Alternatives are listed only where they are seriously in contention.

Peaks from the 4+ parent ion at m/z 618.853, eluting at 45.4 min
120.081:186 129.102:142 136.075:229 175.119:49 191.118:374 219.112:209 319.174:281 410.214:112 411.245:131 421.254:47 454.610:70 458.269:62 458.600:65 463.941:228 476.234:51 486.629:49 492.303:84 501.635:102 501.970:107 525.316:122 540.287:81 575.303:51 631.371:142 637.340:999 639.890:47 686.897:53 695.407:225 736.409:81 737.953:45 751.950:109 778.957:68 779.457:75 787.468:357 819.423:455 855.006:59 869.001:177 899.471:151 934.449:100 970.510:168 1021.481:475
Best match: KLVTLRLWHNQIAYVPEHVR - 90%
Calculated monoisotopic mass: 2471.3914 Da | Bonds covered: 9 of 19 | Protein: Volume-regulated anion channel subunit LRRC8E (LRRC8E, Q6NSJ5) | Position in protein: 631-650 | Protein's organism: Homo sapiens | Precursor neutral mass: 2471.383 Da | Stretches of unproven order: K1-N10, H18-V19
Fragment ions: y5 (637.340), b13^2+ (787.468), y5^2+ (319.174), immonium Y (136.075), b11^3+ (463.941), b11^2+ (695.407), b14^2+ (869.001), y8 (970.510), y7 (899.471), y3 (411.245), b13^3+ (525.316), b12^2+ (751.950), b12^3+ iso1 (501.970), b12^3+ (501.635), y6 (736.409), y4 (540.287), b13-17^2+ iso1 (779.457), b13-17^2+ (778.957), b11-17^2+ (686.897), y1 (175.119), b10^3+ (421.254)

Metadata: In terms of species, the sample is from Homo sapiens. Proteins were cut into peptides with trypsin. Spectra were acquired by HCD fragmentation.